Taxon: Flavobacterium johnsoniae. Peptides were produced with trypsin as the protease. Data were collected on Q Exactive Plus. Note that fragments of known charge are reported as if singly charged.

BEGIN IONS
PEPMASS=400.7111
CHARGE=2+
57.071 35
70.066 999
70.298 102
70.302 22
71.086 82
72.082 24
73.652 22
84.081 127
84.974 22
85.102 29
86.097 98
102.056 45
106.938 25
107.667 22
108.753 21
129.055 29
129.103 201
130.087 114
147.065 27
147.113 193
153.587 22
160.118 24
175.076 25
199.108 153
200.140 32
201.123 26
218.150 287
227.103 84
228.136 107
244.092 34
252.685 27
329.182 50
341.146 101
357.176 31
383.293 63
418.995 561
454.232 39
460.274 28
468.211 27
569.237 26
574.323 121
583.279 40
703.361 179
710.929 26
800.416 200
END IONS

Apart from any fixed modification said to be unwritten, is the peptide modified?
No modifications to list.

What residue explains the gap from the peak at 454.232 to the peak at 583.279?
Here the gap is 129.047, a match for glutamate (E) with its residue mass of 129.043.

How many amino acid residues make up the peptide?
A total of 7 residues.

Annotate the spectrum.
147.113 y1 +K | 218.150 y2 +A | 460.274 y4 +LE | 574.323 y5 +N | 703.361 y6 +E | 227.103 b2 +PE | 341.146 b3 +N | 454.232 b4 +L | 583.279 b5 +E | 129.103 y1-H2O | 130.087 y1-NH3 | 200.140 y2-H2O | 201.123 y2-NH3 | 329.182 y3-H2O | 199.108 a2 | 800.416 precursor | 228.136 int NL | 244.092 int EN | 357.176 int ENL | 70.066 Imm-P | 84.081 Imm-K-NH3 | 86.097 Imm-L/I | 102.056 Imm-E

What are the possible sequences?
1. PENLEAK (secure)